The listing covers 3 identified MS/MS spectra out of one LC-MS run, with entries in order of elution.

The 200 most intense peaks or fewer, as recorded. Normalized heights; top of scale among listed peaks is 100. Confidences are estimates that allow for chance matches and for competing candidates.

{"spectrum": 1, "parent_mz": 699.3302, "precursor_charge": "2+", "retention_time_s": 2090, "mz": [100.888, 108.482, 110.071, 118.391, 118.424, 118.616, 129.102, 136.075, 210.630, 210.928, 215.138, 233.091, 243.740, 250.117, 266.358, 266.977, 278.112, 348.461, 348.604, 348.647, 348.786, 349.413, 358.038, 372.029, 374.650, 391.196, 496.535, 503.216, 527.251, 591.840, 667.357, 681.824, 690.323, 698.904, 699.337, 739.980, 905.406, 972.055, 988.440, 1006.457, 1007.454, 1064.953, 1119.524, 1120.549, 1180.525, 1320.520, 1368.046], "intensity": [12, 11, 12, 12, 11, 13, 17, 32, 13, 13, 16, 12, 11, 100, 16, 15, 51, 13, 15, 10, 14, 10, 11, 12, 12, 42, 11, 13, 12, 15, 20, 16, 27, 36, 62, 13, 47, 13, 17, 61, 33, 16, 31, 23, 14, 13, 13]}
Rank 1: NYLTSQYGGHEK at M+1 - 0.90
Explained peaks: {"527.25": "y5", "690.32": "y6", "905.41": "y8", "1006.46": "y9", "1119.52": "y10", "278.11": "b2", "391.20": "b3", "129.10": "y1-18", "988.44": "y9-18", "250.12": "a2", "215.14": "LT internal", "110.07": "immonium H", "136.08": "immonium Y", "1007.45": "y9+i"}

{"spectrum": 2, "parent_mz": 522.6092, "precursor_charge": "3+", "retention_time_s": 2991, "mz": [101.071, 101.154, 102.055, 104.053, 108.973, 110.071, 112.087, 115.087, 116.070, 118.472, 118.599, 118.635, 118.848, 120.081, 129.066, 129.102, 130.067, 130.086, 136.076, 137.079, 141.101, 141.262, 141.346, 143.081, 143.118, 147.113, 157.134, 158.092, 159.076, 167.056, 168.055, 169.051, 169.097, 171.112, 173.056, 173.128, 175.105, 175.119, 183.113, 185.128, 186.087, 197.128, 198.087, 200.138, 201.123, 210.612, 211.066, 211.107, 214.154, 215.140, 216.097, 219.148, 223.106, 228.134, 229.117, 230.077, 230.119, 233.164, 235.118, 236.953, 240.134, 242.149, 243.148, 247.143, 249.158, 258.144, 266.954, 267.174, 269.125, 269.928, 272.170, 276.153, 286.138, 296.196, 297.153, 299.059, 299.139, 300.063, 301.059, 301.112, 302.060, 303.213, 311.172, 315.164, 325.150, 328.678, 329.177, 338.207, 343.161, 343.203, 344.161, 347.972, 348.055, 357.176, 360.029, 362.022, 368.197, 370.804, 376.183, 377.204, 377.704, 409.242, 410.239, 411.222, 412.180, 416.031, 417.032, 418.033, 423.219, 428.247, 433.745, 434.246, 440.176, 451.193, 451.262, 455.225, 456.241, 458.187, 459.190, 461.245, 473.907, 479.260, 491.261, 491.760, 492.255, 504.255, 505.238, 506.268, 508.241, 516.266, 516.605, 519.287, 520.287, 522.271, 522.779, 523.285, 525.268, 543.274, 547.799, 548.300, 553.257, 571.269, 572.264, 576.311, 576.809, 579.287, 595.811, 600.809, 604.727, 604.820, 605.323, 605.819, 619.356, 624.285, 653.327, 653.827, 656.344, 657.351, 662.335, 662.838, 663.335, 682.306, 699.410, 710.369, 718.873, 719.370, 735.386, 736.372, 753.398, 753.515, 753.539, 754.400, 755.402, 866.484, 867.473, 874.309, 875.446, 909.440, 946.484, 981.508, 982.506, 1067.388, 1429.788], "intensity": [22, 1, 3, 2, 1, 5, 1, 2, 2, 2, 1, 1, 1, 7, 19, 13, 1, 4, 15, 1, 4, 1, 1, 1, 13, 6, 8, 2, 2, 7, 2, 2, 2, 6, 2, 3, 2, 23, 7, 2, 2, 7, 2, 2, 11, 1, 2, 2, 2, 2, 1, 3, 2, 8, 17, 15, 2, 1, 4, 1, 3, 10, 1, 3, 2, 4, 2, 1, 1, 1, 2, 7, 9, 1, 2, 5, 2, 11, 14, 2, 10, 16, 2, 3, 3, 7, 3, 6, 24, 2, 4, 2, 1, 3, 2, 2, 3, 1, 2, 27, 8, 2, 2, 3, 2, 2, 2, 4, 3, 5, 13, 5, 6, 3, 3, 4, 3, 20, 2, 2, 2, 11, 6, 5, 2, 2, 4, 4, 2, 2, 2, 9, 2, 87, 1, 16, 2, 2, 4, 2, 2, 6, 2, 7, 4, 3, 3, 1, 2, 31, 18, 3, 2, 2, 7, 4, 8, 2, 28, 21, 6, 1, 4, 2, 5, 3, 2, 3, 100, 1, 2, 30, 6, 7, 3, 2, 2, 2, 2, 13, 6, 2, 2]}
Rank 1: GALDGGLDIPHSEKR at M+1 - 0.99
Explained peaks: {"175.12": "y1", "303.21": "y2", "519.29": "y4", "656.34": "y5", "328.68": "y5^2", "753.40": "y6", "377.20": "y6^2", "866.48": "y7", "433.75": "y7^2", "981.51": "y8", "491.26": "y8^2", "547.80": "y9^2", "576.31": "y10^2", "604.82": "y11^2", "662.34": "y12^2", "718.87": "y13^2", "129.07": "b2", "242.15": "b3", "357.18": "b4", "158.09": "y1-17", "735.39": "y6-18", "736.37": "y6-17", "368.20": "y6-18^2", "595.81": "y11-18^2", "653.33": "y12-18^2", "710.37": "y13-17^2", "101.07": "a2", "214.15": "a3", "516.27": "p-18^3", "522.27": "p^3", "143.12": "GL-28 internal", "157.13": "AL-28 internal", "171.11": "GL internal", "173.06": "DG internal", "185.13": "AL internal", "201.12": "LD-28 internal", "228.13": "GGL internal", "229.12": "LD internal", "230.08": "DGG internal", "235.12": "PH internal", "240.13": "EK-18 internal", "258.14": "EK internal", "286.14": "LDG internal", "343.16": "LDGG internal", "451.19": "PHSE internal", "579.29": "PHSEK internal", "102.06": "immonium E", "110.07": "immonium H", "112.09": "immonium R-17", "230.12": "LD internal+i", "329.18": "y5^2+i", "344.16": "LDGG internal+i", "377.70": "y6^2+i", "434.25": "y7^2+i", "491.76": "y8^2+i", "516.61": "p-18^3+i", "520.29": "y4+i", "548.30": "y9^2+i", "576.81": "y10^2+i", "605.32": "y11^2+i", "605.82": "y11^2+2i", "653.83": "y12-18^2+i", "657.35": "y5+i", "662.84": "y12^2+i", "663.34": "y12^2+2i", "719.37": "y13^2+i", "754.40": "y6+i", "755.40": "y6+2i", "982.51": "y8+i"}

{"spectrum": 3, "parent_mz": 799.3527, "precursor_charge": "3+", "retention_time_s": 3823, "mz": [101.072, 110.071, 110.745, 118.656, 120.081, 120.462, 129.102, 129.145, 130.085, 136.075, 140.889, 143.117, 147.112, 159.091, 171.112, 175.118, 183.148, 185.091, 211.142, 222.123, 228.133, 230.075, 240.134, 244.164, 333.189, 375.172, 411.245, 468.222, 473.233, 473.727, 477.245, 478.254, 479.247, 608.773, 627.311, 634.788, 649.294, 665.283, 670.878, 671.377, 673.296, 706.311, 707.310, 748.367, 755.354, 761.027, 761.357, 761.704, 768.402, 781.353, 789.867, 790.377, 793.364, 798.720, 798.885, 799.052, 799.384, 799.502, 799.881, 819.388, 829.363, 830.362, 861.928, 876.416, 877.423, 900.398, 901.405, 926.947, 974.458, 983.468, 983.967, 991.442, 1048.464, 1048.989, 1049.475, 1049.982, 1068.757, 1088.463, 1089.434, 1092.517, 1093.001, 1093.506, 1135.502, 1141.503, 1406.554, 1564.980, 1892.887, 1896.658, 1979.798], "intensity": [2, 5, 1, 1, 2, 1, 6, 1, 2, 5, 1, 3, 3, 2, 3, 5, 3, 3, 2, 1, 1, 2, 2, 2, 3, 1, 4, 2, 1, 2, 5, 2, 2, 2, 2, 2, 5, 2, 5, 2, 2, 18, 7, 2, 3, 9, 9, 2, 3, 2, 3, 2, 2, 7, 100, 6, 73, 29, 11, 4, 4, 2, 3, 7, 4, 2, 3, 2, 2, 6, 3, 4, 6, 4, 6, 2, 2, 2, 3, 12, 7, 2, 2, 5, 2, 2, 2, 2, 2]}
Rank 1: LGGM[Oxidation]LAHGGYDNGSGDGLGGDGSWK at M+2 - 0.85; or LGGM[Oxidation]LAHGGYDN[Deamidated]GSGDGLGGDGSWK at M+1 - 0.10
The 1 Da shift has two readings: isotope or deamidation.
Explained peaks for the first candidate: {"147.11": "y1", "333.19": "y2", "477.25": "y4", "649.29": "y6", "706.31": "y7", "819.39": "y8", "876.42": "y9", "991.44": "y10", "1048.46": "y11", "1135.50": "y12", "171.11": "b2", "228.13": "b3", "375.17": "b4", "1088.46": "b11", "129.10": "y1-18", "130.09": "y1-17", "665.28": "b14-17^2", "143.12": "a2", "230.08": "GDG internal", "110.07": "immonium H", "136.08": "immonium Y", "159.09": "immonium W", "707.31": "y7+i", "877.42": "y9+i", "1049.48": "y11+i"}

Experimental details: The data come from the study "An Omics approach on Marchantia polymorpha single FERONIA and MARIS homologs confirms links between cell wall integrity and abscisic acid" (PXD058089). Origin (species): Marchantia polymorpha. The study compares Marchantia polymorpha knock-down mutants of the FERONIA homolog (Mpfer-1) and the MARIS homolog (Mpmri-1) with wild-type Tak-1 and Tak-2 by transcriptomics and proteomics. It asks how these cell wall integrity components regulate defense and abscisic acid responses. Sample conditions: run type: fraction series; material: thallus with rhizoids; pooled conditions: Tak-1, Tak-2, Mpfer-1, Mpmri-1; extract: strong cation exchange fractionation; fraction: SCX fraction 8. The sample was digested using trypsin. The mass spectrometer used was Q Exactive Plus, with HCD as the fragmentation method.